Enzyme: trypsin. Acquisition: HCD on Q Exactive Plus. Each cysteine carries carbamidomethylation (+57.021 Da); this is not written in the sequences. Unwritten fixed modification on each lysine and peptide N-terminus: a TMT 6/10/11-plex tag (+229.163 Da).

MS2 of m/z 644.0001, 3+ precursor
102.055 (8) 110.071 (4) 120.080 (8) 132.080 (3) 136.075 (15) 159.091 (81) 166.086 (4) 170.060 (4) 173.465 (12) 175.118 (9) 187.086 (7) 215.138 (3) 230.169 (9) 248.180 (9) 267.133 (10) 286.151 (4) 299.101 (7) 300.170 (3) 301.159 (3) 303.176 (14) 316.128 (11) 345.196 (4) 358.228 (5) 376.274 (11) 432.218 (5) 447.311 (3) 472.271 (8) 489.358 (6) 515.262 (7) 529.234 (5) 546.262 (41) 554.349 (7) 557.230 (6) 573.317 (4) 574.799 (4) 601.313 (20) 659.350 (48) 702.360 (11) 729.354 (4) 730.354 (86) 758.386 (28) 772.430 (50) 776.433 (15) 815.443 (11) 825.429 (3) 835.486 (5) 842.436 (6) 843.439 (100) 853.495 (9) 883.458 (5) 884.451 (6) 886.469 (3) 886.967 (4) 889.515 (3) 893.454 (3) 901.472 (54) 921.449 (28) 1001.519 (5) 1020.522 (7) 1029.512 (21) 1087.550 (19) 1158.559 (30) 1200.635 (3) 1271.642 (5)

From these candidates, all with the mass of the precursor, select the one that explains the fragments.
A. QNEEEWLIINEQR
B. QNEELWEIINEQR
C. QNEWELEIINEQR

Result: B, QNEELWEIINEQR.

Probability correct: 99%
Assigned peaks: 102.055 is imm. E | 159.091 is imm. W | 175.118 is y1 | 230.169 is intact tag | 286.151 is y2-NH3 | 300.170 is internal-LW | 303.176 is y2 | 316.128 is internal-WE | 358.228 is b1 | 432.218 is y3 | 472.271 is b2 | 529.234 is y4-NH3 | 546.262 is y4 | 573.317 is a3 | 601.313 is b3 | 659.350 is y5 | 702.360 is a4 | 730.354 is b4 | 772.430 is y6 | 815.443 is a5 | 825.429 is b5-H2O | 843.439 is b5 | 883.458 is y7-H2O | 884.451 is y7-NH3 | 901.472 is y7 | 1001.519 is a6 | 1029.512 is b6 | 1087.550 is y8 | 1158.559 is b7 | 1200.635 is y9 | 1271.642 is b8